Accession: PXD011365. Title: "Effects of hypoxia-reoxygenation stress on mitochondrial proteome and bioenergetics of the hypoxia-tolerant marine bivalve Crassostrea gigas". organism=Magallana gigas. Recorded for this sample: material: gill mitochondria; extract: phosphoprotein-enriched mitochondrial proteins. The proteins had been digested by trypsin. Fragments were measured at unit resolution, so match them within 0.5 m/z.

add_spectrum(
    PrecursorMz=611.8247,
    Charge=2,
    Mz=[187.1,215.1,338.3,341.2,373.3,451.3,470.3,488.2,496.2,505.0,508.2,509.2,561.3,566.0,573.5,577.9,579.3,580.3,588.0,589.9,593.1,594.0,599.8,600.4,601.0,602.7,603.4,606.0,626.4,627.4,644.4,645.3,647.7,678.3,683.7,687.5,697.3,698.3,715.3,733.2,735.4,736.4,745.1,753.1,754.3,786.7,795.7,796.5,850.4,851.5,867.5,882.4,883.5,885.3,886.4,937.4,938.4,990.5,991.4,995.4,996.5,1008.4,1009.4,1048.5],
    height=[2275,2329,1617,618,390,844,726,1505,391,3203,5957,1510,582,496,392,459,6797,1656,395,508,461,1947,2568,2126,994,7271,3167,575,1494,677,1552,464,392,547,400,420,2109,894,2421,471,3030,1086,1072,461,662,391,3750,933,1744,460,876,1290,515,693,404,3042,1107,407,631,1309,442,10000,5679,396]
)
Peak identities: 1008.4 = y10; 602.7 = prec-18(2+); 579.3 = y5; 508.2 = y4; 1009.4 = y10 iso1; 505.0 = y10(2+); 937.4 = y9; 735.4 = y7; 715.3 = b8; 215.1 = b2; 187.1 = a2; 697.3 = b8-18; 850.4 = y8; 580.3 = y5 iso1; 338.3 = y2; 644.4 = b7; 509.2 = y4 iso1; 488.2 = b5; 938.4 = y9 iso1; 736.4 = y7 iso1; 698.3 = b8-18 iso1; 867.5 = b10-18; 451.3 = y3; 470.3 = b5-18; 885.3 = b10; 754.3 = b9-18; 991.4 = y10-17; 678.3 = y6; 645.3 = b7 iso1; 851.5 = y8 iso1; 990.5 = y10-18; 886.4 = b10 iso1; 1048.5 = b11
Peptide candidates: {"TIASDGVAGLYR": "very strong, 99%"}
Chemical formula: C53H87N15O18
Monoisotopic mass: 1221.6354 Da
Precursor mass error: -0.4 ppm
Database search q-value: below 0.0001
Observed mass: 1221.635 Da